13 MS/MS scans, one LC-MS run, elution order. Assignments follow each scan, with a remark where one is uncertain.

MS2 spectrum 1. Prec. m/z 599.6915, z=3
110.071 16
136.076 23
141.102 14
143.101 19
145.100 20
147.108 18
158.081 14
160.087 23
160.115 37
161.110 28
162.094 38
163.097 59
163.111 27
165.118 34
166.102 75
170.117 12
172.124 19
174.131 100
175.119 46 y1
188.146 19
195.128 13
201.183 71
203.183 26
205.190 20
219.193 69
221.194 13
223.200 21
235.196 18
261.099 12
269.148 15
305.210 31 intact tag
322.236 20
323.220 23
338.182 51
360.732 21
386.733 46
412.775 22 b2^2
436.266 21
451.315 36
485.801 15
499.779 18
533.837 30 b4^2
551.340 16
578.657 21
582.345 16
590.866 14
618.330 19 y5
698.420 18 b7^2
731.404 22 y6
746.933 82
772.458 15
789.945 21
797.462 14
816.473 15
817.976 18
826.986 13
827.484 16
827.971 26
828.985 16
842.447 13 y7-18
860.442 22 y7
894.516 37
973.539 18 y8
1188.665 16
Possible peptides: {"[iTRAQ8plex]-SK[iTRAQ8plex]IEISELNR": "80%"}

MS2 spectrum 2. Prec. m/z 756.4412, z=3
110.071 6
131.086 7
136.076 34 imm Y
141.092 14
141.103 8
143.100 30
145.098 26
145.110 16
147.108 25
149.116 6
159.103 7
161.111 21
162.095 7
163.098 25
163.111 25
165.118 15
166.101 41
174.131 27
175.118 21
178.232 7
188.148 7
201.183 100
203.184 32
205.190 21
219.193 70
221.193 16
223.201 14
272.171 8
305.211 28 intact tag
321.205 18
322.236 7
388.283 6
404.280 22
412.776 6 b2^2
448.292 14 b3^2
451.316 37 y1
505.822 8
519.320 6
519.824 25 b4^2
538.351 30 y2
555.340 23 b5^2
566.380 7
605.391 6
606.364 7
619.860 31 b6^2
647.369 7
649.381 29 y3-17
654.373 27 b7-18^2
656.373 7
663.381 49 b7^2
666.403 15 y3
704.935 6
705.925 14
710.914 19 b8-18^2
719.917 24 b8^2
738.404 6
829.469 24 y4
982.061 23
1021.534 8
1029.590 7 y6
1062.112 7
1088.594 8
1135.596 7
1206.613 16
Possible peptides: {"[iTRAQ8plex]-SK[iTRAQ8plex]AE[Methyl]AESLYQSK[iTRAQ8plex]": "90%"}
Mass error: +3.6 ppm
Share of listed intensity explained: 35%
Species: Homo sapiens

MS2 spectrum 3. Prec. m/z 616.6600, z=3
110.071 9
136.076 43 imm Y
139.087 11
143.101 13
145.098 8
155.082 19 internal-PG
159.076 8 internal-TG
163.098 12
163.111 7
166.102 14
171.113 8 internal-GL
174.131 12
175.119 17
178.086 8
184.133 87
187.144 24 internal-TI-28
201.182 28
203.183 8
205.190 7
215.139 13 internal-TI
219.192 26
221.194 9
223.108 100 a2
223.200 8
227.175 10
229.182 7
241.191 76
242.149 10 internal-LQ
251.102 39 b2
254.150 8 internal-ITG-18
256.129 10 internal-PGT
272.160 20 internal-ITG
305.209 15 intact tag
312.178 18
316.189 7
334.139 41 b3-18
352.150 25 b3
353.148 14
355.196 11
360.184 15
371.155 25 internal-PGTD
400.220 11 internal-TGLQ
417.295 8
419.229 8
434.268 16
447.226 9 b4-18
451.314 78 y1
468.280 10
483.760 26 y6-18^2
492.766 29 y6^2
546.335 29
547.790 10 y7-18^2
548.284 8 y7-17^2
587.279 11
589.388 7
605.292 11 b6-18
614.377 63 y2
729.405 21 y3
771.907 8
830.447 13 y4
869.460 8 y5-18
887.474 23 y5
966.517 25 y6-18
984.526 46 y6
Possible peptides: {"SYTITGLQPGTDYK[iTRAQ8plex]": "99%"}
Mass error: -2.0 ppm
Share of listed intensity explained: 60%

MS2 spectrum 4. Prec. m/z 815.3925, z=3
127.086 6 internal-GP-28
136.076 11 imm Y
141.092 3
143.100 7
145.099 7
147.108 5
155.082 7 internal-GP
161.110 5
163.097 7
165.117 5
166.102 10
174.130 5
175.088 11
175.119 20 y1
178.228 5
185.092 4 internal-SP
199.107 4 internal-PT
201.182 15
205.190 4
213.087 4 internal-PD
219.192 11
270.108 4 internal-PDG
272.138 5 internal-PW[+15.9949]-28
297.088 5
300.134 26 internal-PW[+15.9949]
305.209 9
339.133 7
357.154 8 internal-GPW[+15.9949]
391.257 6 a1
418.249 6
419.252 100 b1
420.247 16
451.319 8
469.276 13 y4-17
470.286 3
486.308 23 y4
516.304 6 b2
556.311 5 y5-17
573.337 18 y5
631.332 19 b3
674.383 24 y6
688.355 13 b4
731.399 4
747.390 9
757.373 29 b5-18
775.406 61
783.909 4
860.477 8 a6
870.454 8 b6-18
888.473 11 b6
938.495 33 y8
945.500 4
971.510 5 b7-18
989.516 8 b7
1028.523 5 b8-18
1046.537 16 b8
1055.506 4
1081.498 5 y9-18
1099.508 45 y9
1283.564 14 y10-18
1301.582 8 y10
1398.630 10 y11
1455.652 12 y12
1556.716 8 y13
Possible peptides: {"[+304.2054]-NPDGSITGPW[+15.9949]C[+58.0055]YTTSPTLR": "40%"}

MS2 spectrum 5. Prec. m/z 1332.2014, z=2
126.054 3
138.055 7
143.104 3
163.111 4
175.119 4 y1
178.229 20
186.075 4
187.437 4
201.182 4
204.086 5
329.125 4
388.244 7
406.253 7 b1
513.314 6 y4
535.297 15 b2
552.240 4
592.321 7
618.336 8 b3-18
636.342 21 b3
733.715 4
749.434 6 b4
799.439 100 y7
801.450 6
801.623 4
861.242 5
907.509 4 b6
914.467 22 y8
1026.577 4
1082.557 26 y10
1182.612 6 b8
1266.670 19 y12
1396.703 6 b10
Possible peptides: {"[iTRAQ8plex]-TETITGFQVDAIPAN[Deamidated]GQTPIQR at M+1": "90%"}
Share of listed intensity explained: 72%

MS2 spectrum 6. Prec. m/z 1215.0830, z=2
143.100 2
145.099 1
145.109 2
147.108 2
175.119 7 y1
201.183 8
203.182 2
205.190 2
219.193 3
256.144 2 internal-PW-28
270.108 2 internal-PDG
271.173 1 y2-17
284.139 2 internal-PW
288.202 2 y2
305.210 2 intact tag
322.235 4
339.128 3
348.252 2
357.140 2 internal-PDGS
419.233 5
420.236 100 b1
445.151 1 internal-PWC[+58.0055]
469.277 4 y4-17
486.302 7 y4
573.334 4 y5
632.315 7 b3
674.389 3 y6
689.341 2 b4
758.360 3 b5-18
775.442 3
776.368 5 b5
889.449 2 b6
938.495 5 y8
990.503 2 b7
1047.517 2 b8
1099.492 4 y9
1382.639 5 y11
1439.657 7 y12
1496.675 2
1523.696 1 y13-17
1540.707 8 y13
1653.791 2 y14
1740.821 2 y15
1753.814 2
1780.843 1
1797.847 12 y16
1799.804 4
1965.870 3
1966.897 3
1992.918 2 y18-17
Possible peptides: {"[+304.2054]-N[+0.9840]PDGSITGPWC[+58.0055]YTTSPTLR": "90%"}
Species: Bos taurus

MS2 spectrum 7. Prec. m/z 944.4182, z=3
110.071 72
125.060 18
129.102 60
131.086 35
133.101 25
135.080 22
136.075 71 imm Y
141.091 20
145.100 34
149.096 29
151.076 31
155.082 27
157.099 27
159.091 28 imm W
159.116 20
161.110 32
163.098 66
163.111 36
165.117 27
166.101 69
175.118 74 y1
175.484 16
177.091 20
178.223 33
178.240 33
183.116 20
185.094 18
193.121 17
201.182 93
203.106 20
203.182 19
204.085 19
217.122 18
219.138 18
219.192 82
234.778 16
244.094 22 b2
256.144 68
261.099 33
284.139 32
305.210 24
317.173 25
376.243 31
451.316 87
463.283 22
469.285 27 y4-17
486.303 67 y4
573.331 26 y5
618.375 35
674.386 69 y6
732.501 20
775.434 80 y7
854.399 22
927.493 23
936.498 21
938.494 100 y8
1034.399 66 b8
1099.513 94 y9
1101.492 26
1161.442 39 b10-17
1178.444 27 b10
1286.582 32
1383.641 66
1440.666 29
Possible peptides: {"ENFC[+58.0055]RNPDGSITGPWC[+58.0055]YTTSPTLR": "90%"}
Species: Bos taurus

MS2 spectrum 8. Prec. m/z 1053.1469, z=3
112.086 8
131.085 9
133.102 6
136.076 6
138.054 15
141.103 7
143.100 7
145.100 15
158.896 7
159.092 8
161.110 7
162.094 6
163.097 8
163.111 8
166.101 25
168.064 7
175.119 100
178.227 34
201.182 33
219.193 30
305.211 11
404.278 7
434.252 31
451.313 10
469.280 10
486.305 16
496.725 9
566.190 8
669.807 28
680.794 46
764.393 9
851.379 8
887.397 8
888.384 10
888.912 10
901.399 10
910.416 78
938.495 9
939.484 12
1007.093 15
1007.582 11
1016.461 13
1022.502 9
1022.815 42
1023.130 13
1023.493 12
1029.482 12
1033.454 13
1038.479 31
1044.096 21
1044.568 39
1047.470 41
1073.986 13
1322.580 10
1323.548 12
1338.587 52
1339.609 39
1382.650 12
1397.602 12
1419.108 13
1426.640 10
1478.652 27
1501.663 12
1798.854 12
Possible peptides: no confident match

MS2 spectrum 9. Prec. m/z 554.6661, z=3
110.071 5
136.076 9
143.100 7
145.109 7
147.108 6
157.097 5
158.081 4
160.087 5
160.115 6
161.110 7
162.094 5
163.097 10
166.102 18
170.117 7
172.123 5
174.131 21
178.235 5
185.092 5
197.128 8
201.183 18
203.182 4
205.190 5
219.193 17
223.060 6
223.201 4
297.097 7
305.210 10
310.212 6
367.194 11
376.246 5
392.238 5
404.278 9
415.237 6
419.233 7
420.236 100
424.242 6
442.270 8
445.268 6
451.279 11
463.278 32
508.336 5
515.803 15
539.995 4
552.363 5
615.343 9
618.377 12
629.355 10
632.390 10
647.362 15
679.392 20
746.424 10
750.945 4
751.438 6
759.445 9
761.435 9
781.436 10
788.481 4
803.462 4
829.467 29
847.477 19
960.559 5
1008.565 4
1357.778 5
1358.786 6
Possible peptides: no confident match

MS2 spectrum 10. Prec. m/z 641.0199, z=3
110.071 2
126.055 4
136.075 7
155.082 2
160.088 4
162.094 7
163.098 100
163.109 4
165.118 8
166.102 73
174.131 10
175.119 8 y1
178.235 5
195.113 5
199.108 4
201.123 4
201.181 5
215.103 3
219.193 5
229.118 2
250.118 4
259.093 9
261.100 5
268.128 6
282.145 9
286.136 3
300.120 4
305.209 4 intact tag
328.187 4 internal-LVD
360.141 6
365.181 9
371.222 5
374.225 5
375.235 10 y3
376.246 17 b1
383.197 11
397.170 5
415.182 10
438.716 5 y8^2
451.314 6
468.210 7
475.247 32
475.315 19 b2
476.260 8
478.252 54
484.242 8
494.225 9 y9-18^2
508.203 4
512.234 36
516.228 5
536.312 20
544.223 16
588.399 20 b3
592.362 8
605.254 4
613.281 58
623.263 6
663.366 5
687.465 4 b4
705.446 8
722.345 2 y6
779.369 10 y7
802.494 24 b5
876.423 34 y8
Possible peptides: {"[iTRAQ8plex]-AVLVDLEPGTMDSIR at M+1": "99%"}
Share of listed intensity explained: 21%
Species: Bos taurus

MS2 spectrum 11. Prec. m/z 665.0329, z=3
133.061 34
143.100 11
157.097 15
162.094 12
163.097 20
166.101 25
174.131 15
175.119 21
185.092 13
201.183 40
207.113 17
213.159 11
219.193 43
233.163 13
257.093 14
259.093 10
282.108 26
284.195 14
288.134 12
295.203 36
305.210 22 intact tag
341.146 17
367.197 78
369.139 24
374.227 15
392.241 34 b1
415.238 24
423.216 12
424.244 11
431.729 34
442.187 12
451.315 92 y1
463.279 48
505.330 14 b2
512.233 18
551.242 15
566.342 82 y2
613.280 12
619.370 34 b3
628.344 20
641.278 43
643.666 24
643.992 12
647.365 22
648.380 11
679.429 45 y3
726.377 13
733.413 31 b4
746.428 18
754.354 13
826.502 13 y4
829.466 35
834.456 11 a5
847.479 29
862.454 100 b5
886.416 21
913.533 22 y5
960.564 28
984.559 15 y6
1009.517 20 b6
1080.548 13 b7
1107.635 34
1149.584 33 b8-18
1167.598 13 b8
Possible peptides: {"[iTRAQ8plex]-SLNNQ[Deamidated]FASFIDK[iTRAQ8plex]": "95%"}
Mass error: -0.4 ppm
Share of listed intensity explained: 36%

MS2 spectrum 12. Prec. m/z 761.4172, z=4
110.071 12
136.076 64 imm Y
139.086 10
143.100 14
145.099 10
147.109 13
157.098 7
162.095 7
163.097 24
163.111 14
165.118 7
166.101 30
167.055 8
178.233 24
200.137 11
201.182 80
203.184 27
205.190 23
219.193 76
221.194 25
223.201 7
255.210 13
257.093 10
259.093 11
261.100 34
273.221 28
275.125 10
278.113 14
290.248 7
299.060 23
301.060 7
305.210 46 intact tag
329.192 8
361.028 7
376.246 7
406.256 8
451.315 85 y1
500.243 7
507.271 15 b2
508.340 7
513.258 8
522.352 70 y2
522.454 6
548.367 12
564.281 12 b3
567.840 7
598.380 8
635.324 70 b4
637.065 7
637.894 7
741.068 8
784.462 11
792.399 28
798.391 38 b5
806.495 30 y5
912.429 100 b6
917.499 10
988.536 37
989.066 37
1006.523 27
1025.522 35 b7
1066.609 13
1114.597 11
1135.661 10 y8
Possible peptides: {"[iTRAQ8plex]-SDGAYNIFANDK[iTRAQ8plex]ESIGNLAK[iTRAQ8plex] at M+3": "75%", "[iTRAQ8plex]-SDGAYNIFAN[Deamidated]DK[iTRAQ8plex]ESIGNLAK[iTRAQ8plex] at M+2": "15%"}
A deamidated peptide is hard to tell from a heavier isotope of the unmodified one.
Species: Bos taurus

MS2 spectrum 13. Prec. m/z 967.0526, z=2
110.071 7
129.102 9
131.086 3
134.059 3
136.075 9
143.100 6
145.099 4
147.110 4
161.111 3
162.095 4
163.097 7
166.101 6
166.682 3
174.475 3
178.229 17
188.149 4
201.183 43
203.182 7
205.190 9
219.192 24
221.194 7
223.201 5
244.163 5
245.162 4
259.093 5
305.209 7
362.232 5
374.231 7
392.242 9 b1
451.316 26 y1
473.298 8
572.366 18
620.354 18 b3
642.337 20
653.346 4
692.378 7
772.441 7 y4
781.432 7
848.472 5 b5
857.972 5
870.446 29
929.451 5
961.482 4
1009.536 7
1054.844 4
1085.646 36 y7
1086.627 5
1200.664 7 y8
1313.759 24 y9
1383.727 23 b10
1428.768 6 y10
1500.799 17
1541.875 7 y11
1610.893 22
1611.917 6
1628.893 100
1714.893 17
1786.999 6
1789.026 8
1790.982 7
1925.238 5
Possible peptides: {"[iTRAQ8plex]-SLDLDSIIAEVK[iTRAQ8plex] + a sodium ion in place of a proton (+21.982 Da) (site open)": "90%"}

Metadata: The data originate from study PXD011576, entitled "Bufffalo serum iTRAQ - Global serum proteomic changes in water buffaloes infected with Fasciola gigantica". The biological material was derived from Bos taurus. The sample: material: serum; extract: abundant protein depletion (ProteoMiner), tryptic peptides. The peptides come from proteins digested with trypsin. For these measurements the instrument was LTQ Orbitrap and fragmentation was done by HCD.